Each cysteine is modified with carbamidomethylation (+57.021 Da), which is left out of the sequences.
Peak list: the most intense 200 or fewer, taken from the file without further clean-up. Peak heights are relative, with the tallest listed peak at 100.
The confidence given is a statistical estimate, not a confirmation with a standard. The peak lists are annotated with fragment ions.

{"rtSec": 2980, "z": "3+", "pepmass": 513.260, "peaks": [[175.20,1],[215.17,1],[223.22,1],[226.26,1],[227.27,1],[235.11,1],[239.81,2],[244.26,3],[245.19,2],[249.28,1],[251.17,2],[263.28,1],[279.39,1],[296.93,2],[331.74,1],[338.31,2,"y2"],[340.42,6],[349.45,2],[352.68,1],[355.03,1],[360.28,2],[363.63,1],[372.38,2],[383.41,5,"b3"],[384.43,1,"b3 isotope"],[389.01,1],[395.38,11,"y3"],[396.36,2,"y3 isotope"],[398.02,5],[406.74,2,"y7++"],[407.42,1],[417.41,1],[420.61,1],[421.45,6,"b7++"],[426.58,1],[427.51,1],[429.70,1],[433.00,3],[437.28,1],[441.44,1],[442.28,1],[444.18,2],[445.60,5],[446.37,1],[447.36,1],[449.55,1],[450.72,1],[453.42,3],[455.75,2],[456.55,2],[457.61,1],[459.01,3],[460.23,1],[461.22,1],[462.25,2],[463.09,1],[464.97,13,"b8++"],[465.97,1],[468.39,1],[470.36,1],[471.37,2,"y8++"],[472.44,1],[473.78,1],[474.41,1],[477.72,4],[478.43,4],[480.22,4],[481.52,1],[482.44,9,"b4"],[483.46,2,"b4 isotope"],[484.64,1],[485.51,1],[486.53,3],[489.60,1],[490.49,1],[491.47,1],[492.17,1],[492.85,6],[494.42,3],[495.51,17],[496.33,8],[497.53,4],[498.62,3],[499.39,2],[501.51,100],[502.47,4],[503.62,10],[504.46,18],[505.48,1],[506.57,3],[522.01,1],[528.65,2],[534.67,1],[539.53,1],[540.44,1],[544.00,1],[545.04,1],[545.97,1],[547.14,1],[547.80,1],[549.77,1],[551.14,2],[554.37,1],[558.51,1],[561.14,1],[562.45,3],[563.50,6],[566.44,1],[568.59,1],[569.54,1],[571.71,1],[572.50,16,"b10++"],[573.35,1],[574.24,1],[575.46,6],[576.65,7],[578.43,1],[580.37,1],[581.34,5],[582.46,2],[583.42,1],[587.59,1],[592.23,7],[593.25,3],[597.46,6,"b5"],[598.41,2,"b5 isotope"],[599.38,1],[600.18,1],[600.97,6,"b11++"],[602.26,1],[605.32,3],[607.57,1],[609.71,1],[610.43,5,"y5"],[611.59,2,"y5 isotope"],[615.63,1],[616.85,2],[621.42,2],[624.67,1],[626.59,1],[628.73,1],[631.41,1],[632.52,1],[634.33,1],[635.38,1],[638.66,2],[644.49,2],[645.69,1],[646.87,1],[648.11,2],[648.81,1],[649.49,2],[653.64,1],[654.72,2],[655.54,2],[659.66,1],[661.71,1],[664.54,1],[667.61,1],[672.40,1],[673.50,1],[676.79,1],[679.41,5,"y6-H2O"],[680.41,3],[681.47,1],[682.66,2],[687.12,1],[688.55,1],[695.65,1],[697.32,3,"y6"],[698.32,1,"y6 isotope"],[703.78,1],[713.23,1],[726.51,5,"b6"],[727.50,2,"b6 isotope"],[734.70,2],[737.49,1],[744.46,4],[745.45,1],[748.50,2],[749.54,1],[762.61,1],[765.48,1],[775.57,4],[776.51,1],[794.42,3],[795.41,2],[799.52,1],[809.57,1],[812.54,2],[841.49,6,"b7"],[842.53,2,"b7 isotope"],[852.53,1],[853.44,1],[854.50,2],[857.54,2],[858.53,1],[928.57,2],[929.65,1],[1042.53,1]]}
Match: RLIVDEDSNTGYR
Estimated confidence: confident, 99%
Mods: none
Molecular formula: C64H104N20O24
Calculated mass: 1536.7532 Da
Matched intensity: 20%
Cleavages seen: 8 of 12
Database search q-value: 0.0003
Order not shown by the fragments: R1-I3, N9-T10, Y12-R13

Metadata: The analysed material came from Magallana gigas. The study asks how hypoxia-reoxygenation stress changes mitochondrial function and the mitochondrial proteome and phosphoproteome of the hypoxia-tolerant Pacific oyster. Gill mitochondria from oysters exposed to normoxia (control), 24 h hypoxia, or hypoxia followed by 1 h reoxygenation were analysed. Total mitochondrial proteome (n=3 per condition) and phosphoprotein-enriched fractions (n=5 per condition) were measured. Conditions of this sample: material: gill mitochondria; extract: phosphoprotein-enriched mitochondrial proteins. Proteolysis: trypsin. The fragmentation method was CID. Fragment m/z values are accurate only to about 0.5.